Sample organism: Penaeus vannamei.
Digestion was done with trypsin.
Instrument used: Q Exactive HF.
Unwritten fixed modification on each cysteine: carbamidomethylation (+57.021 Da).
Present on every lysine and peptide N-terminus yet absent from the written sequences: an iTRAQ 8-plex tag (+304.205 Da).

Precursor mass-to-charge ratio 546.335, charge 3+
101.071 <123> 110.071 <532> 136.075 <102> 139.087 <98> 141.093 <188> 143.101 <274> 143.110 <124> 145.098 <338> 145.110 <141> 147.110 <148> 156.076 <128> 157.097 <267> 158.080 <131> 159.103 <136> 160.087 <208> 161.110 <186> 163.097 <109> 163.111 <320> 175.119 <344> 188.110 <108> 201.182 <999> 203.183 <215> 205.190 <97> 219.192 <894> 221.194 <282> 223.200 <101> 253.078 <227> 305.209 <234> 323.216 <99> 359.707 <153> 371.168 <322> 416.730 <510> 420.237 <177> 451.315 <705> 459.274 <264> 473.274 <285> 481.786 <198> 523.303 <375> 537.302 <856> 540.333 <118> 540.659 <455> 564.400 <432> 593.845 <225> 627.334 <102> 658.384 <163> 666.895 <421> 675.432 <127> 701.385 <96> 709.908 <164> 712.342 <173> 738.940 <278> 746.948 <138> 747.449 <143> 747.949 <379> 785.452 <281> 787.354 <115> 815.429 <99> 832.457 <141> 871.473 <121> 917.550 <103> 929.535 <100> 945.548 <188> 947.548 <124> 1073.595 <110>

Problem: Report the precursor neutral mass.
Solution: 1635.983 Da, from (m/z − 1.00728) × 3.

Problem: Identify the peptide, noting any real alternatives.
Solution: RQENLQLK
How sure: 98%

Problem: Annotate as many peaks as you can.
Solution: 451.315 y1; 564.400 y2; 359.707 b3^2; 832.457 b4; 416.730 b4^2; 945.548 b5; 473.274 b5^2; 1073.595 b6; 537.302 b6^2; 593.845 b7^2; 675.432 y3-NH3; 701.385 b3-NH3; 815.429 b4-NH3; 540.333 precursor-H2O^3; 540.659 precursor-NH3^3; 101.071 imm(Q); 305.209 tag ion

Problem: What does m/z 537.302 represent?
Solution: m/z 537.302 corresponds to b6^2, i.e. the first 6 residues (RQENLQ), charge 2+.

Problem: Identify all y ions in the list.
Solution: y1 and y2.

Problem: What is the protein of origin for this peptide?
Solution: VAMP-associated protein (C7M84_004512, A0A423TKA1), residues 181 to 188.